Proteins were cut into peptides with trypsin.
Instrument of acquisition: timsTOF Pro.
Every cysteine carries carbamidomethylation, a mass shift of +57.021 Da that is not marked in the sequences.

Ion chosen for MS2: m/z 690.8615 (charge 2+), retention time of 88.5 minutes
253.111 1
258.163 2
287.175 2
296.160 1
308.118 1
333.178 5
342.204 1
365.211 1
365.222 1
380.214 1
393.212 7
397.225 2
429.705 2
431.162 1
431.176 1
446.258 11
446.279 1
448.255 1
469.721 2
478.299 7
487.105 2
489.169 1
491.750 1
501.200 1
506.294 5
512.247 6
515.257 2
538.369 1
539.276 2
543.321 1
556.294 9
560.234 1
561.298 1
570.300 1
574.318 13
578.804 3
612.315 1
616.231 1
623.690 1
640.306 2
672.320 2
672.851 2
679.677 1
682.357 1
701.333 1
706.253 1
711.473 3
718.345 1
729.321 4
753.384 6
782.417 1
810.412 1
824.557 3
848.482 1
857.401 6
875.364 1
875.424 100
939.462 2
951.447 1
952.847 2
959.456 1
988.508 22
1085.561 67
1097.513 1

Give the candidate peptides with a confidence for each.
[Gln->pyro-Glu]-QLAPIWDQLGEK - very high, 99%

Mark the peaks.
333.178,y3
446.258,y4
574.318,y5
875.424,y7
988.508,y8
1085.561,y9
578.804,y10^2+
296.160,b3
393.212,b4
506.294,b5
672.320,y6-NH3
429.705,y7-NH3^2+
478.299,a5
397.225,internal-PIW
512.247,internal-PIWD
640.306,internal-PIWDQ

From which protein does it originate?
Protein disulfide-isomerase (LOC113098347, A0A6P6PCX7, Carassius auratus), residues 418 to 429 (shared; other genes: 19).

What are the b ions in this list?
b3, b4 and b5.

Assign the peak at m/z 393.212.
m/z 393.212 is b4: the first 4 residues (QLAP), charge 1+.

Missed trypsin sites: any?
Missed cleavages: none.